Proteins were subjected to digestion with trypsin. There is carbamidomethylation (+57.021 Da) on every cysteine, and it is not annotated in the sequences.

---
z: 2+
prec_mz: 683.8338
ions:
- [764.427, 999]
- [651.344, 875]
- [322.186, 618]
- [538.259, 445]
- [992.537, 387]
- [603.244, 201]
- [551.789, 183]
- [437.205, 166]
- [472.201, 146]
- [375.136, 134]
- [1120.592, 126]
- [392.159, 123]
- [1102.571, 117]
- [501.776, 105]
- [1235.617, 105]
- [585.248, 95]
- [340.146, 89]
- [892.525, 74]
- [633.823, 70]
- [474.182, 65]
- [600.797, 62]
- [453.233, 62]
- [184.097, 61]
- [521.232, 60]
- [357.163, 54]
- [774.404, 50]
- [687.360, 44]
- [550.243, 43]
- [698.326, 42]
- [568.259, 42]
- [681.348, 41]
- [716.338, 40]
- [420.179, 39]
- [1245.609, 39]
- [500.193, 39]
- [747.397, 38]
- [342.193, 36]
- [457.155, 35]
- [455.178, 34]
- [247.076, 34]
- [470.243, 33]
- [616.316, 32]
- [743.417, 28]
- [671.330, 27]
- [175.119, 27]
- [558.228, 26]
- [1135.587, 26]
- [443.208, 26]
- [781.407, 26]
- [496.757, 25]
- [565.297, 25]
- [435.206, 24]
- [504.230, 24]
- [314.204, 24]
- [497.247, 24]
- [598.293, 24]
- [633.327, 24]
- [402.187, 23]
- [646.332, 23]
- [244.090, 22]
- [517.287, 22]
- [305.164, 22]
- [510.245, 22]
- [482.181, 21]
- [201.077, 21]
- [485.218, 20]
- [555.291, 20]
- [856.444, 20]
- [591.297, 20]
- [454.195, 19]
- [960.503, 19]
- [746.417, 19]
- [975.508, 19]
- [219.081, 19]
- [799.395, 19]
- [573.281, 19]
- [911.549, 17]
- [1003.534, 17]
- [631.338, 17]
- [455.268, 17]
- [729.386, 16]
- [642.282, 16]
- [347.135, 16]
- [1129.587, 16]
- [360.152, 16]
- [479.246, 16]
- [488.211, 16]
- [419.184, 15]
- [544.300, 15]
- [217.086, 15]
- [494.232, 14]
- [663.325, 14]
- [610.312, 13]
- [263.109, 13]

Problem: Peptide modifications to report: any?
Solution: Yes. To report: succinylation on K4.

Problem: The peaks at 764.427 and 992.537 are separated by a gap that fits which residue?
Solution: It works out to 228.110, which fits lysine (K) with succinylation (residue mass 228.111).

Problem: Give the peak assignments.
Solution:
| m/z | ion |
|---|---|
| 175.119 | y1 +R |
| 322.186 | y2 +F |
| 538.259 | y4 +TD |
| 651.344 | y5 +L |
| 764.427 | y6 +L |
| 992.537 | y7 +K[+100.0160] |
| 1120.592 | y8 +Q |
| 1235.617 | y9 +D |
| 247.076 | b2 +MD |
| 375.136 | b3 +Q |
| 603.244 | b4 +K[+100.0160] |
| 716.338 | b5 +L |
| 305.164 | y2-NH3 |
| 521.232 | y4-NH3 |
| 633.327 | y5-H2O |
| 746.417 | y6-H2O |
| 747.397 | y6-NH3 |
| 975.508 | y7-NH3 |
| 1102.571 | y8-H2O |
| 551.789 | y8-H2O^2+ |
| 698.326 | b5-H2O |
| 219.081 | a2 |
| 347.135 | a3 |
| 244.090 | DQ internal |
| 472.201 | DQK[+100.0160] internal |

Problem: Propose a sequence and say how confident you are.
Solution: MDQK[+100.0160]LLTDFR (0.90)

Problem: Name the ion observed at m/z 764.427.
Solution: The ion y6 gives the peak at m/z 764.427; it corresponds to the last 6 residues (LLTDFR), charge 1+.

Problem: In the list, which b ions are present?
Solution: b2, b3, b4 and b5.

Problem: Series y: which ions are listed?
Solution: y1, y2, y4, y5, y6, y7, y8 and y9.

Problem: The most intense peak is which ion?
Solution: m/z 764.427 is labelled y6, which refers to the last 6 residues (LLTDFR), charge 1+.